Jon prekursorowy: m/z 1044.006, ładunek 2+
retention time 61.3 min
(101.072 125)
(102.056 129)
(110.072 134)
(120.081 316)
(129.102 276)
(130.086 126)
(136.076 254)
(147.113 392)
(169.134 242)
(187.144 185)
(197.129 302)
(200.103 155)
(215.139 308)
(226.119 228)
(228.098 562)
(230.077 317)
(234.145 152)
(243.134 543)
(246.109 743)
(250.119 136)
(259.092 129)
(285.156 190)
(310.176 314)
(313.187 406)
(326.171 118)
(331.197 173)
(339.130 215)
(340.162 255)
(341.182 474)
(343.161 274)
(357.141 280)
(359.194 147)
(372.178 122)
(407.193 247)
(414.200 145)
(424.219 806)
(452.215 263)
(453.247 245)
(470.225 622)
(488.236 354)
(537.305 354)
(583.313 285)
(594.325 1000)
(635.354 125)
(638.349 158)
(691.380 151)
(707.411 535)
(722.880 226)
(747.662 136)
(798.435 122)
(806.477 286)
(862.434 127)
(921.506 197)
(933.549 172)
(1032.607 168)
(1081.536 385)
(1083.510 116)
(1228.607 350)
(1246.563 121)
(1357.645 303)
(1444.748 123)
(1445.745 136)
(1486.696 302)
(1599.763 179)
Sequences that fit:
1. SGTIELEEFC(cam)DVLGLNYK, probability 0.99
Modified residues: carbamidomethylation on C10
Explained intensity: 68%
Neutral mass: 2085.997 Da
Peaks accounted for: 594.325: y5+ | 424.219: y3+ | 246.109: b3+ | 470.225: b5-H2O+ | 228.098: b3-H2O+ | 243.134: int IE | 707.411: y6+ | 341.182: b4-H2O+ | 147.113: y1+ | 1081.536: y9+ | 537.305: y4+ | 488.236: b5+ | 1228.607: y10+ | 120.081: immonium F | 310.176: y2+ | 215.139: int TI | 1357.645: y11+ | 197.129: int TI-H2O | 1486.696: y12+ | 806.477: y7+ | 583.313: b6-H2O+ | 129.102: y1-H2O+ | 136.076: immonium Y | 407.193: y3-NH3+ | 921.506: y8+ | 285.156: int GLN | 187.144: int TI-CO | 1599.763: y13+ | 331.197: a4+ | 359.194: b4+ | 102.056: immonium E | 259.092: int EE | 130.086: y1-NH3+ | 372.178: int ELE

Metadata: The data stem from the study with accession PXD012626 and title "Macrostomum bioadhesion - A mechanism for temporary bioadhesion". The sample was prepared from Macrostomum lignano. Experimental condition: strain: DV1; material: tail tissue; extract: deglycosylated. Digestion of the proteins employed trypsin. Fragmentation by HCD; spectra measured on Q Exactive.